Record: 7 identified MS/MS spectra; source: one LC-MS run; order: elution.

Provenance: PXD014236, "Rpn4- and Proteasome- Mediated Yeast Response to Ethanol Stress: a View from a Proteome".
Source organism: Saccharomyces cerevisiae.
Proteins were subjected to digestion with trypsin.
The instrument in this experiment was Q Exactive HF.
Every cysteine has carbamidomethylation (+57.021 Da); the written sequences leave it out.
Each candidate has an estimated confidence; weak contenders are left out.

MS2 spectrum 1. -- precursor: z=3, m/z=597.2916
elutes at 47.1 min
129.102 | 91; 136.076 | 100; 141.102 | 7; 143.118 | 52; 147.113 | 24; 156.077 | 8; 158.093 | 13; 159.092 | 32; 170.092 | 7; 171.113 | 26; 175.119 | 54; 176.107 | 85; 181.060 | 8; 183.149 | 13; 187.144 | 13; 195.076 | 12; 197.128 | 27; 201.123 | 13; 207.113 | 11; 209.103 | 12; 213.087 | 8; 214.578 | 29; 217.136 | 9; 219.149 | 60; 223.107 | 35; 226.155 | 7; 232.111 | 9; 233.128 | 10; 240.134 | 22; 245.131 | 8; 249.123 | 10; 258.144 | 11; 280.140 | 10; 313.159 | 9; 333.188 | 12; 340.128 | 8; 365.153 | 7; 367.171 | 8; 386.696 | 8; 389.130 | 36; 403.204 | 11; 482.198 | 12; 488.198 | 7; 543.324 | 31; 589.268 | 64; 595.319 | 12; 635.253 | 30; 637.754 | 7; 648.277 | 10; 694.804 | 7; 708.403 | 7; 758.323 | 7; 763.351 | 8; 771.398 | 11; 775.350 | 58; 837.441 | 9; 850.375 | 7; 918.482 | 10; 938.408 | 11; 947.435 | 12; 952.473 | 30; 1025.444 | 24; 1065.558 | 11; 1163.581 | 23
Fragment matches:
m/z 158.093: y(1)-NH3+
m/z 175.119: y(1)+
m/z 249.123: b(2)+
m/z 333.188: y(3)+
m/z 543.324: y(5)+
m/z 918.482: y(9)+
m/z 1163.581: y(12)+
Proposed peptide: FTPGSHGSTFGGNPLASR (90%)
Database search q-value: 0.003

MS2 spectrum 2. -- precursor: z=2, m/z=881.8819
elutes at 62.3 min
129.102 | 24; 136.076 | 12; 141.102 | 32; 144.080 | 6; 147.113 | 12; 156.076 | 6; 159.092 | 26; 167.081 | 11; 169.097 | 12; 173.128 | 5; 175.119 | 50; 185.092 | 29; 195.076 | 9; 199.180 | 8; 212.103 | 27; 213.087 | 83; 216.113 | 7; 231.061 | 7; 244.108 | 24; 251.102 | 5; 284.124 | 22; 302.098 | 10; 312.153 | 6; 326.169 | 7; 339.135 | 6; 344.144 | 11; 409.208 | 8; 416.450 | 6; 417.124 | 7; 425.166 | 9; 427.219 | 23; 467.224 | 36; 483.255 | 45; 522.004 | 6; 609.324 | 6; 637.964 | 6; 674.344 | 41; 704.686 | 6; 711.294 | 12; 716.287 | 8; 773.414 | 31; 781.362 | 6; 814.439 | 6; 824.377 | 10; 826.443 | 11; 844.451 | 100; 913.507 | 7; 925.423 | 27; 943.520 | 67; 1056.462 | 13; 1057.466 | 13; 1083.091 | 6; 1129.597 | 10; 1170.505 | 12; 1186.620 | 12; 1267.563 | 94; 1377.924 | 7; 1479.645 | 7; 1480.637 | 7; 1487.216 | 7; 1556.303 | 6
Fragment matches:
m/z 136.076: imm(Y)
m/z 141.102: a(2)+
m/z 169.097: b(2)+
m/z 175.119: y(1)+
m/z 284.124: b(3)+
m/z 425.166: internal PDPD
m/z 467.224: y(3)+
m/z 711.294: y(5)+
m/z 824.377: y(6)+
m/z 925.423: y(7)+
m/z 1056.462: y(8)+
m/z 1057.466: y(8)+ 13C
m/z 1170.505: y(9)+
m/z 1267.563: y(10)+
m/z 1479.645: y(12)+
m/z 1480.637: y(12)+ 13C
Proposed peptide: APDPDPNMTIEDYER (99%)
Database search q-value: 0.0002

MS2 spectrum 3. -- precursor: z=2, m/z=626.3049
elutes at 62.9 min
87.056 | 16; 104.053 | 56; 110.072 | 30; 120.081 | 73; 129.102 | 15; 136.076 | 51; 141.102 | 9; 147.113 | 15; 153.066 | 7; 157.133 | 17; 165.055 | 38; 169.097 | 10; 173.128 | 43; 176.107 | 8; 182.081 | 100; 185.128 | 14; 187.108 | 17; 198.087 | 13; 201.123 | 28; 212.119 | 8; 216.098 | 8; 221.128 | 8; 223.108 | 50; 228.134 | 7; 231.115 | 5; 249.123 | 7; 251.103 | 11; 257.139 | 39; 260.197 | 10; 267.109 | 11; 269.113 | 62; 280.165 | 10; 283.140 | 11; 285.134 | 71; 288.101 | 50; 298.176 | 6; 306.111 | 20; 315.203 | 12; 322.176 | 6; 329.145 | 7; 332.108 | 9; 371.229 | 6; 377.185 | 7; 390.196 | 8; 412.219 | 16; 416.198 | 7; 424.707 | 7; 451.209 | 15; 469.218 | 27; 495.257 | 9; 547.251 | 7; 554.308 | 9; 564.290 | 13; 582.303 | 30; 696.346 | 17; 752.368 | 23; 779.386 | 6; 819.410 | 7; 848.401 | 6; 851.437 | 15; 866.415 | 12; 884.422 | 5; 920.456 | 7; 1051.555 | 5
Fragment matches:
m/z 87.056: imm(N)
m/z 110.072: imm(H)
m/z 120.081: imm(F)
m/z 136.076: imm(Y)
m/z 169.097: internal SV-H2O
m/z 173.128: internal SI-CO
m/z 182.081: y(1)+
m/z 187.108: internal SV
m/z 198.087: internal NT-H2O
m/z 201.123: internal SI
m/z 216.098: internal NT
m/z 228.134: internal IN
m/z 251.103: y(2)-H2O+
m/z 257.139: a(2)+
m/z 269.113: y(2)+
m/z 280.165: internal PSI-H2O
m/z 285.134: b(2)+
m/z 298.176: internal PSI
m/z 390.196: b(7)-H2O++
m/z 412.219: internal PSIN
m/z 451.209: b(4)-H2O+
m/z 469.218: b(4)+
m/z 554.308: a(5)+
m/z 564.290: b(5)-H2O+
m/z 582.303: b(5)+
m/z 696.346: b(6)+
m/z 779.386: b(7)-H2O+
m/z 866.415: b(8)-H2O+
m/z 884.422: b(8)+
Proposed peptide: HFPSINTSVSY (99%)
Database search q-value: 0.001

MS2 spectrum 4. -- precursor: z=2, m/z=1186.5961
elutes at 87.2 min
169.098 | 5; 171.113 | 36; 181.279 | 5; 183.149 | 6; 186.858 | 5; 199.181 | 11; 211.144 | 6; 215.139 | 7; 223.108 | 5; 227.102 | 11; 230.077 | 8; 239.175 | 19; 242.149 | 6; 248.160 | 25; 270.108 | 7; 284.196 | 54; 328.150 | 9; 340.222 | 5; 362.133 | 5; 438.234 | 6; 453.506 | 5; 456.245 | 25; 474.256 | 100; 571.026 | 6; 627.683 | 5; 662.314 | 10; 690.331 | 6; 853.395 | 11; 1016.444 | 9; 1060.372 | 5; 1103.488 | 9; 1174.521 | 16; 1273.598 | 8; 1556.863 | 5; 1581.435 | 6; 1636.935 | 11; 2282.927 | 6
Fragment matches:
m/z 171.113: b(2)+
m/z 215.139: internal TL
m/z 227.102: internal PE
m/z 230.077: internal ND
m/z 248.160: y(2)+
m/z 284.196: b(3)+
m/z 328.150: internal PET
m/z 456.245: y(4)-H2O+
m/z 474.256: y(4)+
m/z 690.331: y(6)+
m/z 853.395: y(7)+
m/z 1016.444: y(8)+
m/z 1103.488: y(9)+
m/z 1174.521: y(10)+
m/z 1273.598: y(11)+
Proposed peptide: VALINDTTGTLVASYYTDPETK (90%)
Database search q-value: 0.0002

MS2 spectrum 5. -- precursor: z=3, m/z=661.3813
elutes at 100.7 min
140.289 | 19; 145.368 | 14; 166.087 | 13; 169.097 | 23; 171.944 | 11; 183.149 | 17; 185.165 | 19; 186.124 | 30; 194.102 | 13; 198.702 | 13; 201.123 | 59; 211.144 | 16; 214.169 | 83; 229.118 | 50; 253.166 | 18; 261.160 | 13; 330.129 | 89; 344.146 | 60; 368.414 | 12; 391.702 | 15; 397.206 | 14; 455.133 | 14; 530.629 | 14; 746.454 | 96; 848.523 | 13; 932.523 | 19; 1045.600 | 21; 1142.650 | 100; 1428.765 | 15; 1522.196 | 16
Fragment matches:
m/z 330.129: b(3)+
m/z 344.146: internal DDL
m/z 397.206: internal PLAD
m/z 746.454: y(6)+
m/z 932.523: y(8)+
m/z 1045.600: y(9)+
m/z 1142.650: y(10)+
Proposed peptide: VDDLVLGKPLADLRPLFT (90%)
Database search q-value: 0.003

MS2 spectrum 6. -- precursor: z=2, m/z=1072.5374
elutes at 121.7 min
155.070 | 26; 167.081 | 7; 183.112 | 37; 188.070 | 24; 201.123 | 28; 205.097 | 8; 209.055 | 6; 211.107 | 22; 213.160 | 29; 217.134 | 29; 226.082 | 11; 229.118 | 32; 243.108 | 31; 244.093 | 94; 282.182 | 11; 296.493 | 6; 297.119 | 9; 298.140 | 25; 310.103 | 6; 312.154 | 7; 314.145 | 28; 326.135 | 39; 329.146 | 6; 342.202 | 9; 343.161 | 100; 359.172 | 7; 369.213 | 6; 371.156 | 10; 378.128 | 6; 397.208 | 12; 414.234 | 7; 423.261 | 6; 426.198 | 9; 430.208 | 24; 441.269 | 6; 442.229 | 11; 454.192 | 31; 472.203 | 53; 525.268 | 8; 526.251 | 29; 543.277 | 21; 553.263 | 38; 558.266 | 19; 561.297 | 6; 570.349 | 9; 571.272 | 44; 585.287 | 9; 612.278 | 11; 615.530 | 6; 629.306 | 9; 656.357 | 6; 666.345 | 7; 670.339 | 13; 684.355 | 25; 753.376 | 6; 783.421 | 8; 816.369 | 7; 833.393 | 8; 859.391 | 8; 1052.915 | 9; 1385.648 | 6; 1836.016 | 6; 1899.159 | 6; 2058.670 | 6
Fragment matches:
m/z 201.123: a(2)+
m/z 205.097: y(1)+
m/z 211.107: b(2)-H2O+
m/z 229.118: b(2)+
m/z 314.145: internal ANQ
m/z 326.135: b(3)-H2O+
m/z 329.146: internal VDN
m/z 343.161: internal VDQ
m/z 359.172: internal NPF
m/z 426.198: internal VDNP
m/z 430.208: internal NPFA
m/z 442.229: internal VDQV
m/z 454.192: b(4)-H2O+
m/z 472.203: b(4)+
m/z 543.277: a(5)+
m/z 553.263: b(5)-H2O+
m/z 558.266: internal PFANQ
m/z 571.272: b(5)+
m/z 629.306: internal PFANQA
m/z 656.357: a(6)+
m/z 666.345: b(6)-H2O+
m/z 684.355: b(6)+
m/z 783.421: b(7)+
m/z 816.369: y(7)-NH3+
m/z 833.393: y(7)+
Proposed peptide: EVDQVIVVTVDNPFANQAW (90%)
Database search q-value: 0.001

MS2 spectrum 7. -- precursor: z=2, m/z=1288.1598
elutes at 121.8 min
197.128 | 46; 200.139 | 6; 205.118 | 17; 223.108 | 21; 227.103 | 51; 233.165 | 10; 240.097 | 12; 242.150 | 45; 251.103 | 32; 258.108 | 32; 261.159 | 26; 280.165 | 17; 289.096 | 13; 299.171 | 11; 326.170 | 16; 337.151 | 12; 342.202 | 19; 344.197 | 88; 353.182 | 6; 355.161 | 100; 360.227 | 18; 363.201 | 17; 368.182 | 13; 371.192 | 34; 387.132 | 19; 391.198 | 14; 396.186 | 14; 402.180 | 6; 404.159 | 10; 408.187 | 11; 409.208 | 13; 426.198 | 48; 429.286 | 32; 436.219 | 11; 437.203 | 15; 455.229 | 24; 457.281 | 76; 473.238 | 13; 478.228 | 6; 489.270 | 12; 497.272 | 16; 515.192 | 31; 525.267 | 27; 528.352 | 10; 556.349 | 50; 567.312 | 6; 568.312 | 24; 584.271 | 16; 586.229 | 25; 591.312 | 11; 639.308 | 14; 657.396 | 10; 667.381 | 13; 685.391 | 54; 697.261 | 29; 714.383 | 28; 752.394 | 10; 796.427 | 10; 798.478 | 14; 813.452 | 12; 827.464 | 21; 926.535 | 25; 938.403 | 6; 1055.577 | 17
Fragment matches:
m/z 205.118: y(2)+
m/z 242.150: b(2)+
m/z 353.182: b(3)-H2O+
m/z 368.182: y(3)+
m/z 371.192: b(3)+
m/z 567.312: b(5)+
m/z 714.383: b(6)+
m/z 827.464: b(7)+
m/z 926.535: b(8)+
m/z 1055.577: b(9)+
Proposed peptide: IQEPVFLVEIQCPEQAVGGIYSV (90%)
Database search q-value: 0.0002